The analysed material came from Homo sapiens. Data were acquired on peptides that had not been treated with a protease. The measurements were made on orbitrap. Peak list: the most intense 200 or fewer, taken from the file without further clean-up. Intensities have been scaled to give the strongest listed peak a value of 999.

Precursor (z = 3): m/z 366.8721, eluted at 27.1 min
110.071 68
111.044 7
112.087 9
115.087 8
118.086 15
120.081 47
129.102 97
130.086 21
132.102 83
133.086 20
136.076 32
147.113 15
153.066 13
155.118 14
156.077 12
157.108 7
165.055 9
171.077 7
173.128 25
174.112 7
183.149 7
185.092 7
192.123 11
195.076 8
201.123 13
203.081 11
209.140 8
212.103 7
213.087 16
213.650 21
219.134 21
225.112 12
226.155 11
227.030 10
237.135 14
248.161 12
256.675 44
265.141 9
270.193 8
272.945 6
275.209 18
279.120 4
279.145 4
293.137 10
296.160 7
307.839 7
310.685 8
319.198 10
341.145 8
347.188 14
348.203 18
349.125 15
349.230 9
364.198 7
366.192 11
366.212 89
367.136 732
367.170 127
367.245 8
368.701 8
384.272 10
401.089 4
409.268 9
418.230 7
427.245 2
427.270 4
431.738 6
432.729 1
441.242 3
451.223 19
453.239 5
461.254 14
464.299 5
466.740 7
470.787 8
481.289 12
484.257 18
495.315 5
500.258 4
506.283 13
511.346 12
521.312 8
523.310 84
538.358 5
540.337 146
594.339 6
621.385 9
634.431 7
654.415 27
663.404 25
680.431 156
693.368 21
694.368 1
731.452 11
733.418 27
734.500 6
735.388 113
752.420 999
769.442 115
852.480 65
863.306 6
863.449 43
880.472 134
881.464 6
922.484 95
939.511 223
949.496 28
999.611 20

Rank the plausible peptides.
{"RLRNPDQSL": 0.99}

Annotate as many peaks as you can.
752.420 -> b6 | 540.337 -> b4 | 880.472 -> b7 | 735.388 -> b6-NH3 | 523.310 -> b4-NH3 | 132.102 -> y1 | 852.480 -> a7 | 863.449 -> b7-NH3 | 949.496 -> b8-H2O | 213.650 -> b3++ | 219.134 -> y2 | 484.257 -> b8++ | 213.087 -> internal PD | 201.123 -> y2-H2O | 481.289 -> internal LRNP | 319.198 -> b5++ | 409.268 -> b3-NH3 | 112.087 -> imm(R-NH3) | 341.145 -> internal PDQ | 310.685 -> b5-NH3++ | 270.193 -> b2 | 185.092 -> internal PD-CO | 212.103 -> internal NP | 431.738 -> b7-H2O++

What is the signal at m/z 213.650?
The ion at m/z 213.650 is b3++, corresponding to the first 3 residues (RLR), charge 2+.